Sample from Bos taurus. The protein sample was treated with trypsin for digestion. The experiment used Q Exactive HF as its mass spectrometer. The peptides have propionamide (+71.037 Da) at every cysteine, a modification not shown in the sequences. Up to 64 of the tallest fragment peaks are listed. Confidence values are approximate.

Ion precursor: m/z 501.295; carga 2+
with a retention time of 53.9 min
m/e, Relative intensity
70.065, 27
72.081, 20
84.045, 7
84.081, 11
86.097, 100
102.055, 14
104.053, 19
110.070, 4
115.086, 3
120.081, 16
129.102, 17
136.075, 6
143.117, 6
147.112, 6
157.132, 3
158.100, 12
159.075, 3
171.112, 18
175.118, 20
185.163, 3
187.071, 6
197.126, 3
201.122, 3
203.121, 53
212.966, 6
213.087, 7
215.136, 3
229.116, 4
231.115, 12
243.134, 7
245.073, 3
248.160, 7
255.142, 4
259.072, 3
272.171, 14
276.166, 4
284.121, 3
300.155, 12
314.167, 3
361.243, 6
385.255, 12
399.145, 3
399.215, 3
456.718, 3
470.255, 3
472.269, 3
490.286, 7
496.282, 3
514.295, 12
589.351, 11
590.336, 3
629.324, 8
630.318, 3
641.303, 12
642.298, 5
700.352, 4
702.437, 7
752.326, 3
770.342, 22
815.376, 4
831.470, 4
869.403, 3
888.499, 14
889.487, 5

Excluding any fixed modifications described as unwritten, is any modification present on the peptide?
No, there is none to report.

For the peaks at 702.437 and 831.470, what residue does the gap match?
Difference 129.033, in line with glutamate (E) (residue mass 129.043).

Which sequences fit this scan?
LGELVELTK (prob. 99%)

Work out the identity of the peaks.
  72.08 imm(V)
  84.05 imm(E-H2O)
  84.08 imm(K-NH3)
  86.10 imm(L/I)
  102.06 imm(E)
  129.10 y1-H2O
  143.12 a2
  147.11 y1
  171.11 b2
  248.16 y2
  300.16 b3
  361.24 y3
  472.27 y4-H2O
  490.29 y4
  589.35 y5
  702.44 y6
  831.47 y7
  888.50 y8

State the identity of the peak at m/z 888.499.
Peak at m/z 888.499, assigned y8: the last 8 residues (GELVELTK), charge 1+.